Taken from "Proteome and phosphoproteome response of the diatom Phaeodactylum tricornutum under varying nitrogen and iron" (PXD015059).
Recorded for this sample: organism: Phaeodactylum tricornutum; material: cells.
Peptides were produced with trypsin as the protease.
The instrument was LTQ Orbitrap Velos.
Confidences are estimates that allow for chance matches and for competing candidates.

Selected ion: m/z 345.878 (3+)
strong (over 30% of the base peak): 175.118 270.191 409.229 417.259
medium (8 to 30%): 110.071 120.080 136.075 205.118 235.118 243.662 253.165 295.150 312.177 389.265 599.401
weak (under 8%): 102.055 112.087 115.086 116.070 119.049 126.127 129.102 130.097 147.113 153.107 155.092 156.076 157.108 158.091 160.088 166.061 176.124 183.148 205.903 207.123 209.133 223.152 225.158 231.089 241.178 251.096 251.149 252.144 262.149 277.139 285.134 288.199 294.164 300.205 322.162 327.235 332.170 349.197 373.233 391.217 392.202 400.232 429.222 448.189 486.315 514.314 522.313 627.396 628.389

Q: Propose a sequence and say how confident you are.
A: IRFPLPHR, 99%

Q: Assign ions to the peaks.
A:
417.259 → b_3
409.229 → y_3
175.118 → y_1
270.191 → b_2
389.265 → a_3
312.177 → y_2
120.080 → imm. F
253.165 → b_2-17
235.118 → internal PH
110.071 → imm. H
599.401 → a_5
205.118 → y_3^2
295.150 → y_2-17
392.202 → y_3-17
209.133 → b_3^2
158.091 → y_1-17
400.232 → b_3-17
627.396 → b_5
391.217 → y_3-18
207.123 → internal PH-28
157.108 → y_1-18
112.087 → imm. R-17
514.314 → b_4
522.313 → y_4
294.164 → y_2-18
486.315 → a_4